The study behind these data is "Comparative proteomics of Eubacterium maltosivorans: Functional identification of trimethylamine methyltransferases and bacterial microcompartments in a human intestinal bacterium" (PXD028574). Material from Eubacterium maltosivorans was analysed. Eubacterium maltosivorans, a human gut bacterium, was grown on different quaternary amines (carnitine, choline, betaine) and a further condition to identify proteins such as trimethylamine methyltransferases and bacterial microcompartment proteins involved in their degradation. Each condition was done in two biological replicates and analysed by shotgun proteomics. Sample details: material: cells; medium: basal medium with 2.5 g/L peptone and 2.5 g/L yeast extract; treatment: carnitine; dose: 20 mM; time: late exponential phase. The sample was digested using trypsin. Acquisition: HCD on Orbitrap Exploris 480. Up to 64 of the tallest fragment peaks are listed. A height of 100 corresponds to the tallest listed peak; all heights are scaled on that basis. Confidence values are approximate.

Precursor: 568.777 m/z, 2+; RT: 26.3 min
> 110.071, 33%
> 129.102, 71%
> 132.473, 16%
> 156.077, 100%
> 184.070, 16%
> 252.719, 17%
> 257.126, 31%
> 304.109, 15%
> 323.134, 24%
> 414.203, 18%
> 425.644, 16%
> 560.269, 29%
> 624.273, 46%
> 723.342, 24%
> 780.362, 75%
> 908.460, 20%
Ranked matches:
- NNKGVYGFTH (confidence 99%)
Formula: C51H73N15O15
Share of listed intensity explained: 68%
Cleavages seen: 6 of 9
Protein match: Glutamate decarboxylase (CPZ25_017700, A0A4P9CDW7)
Residues: 463-472
Protein's organism: Eubacterium maltosivorans
Neutral mass: 1135.539 Da
Order not fixed by the main ion series: Y6-F8
Fragment matches:
immonium H 110.071
y1 156.077
y2 257.126
b4 414.203
precursor-NH3++ 560.269
y5 624.273
y6 723.342
y7 780.362
y8 908.460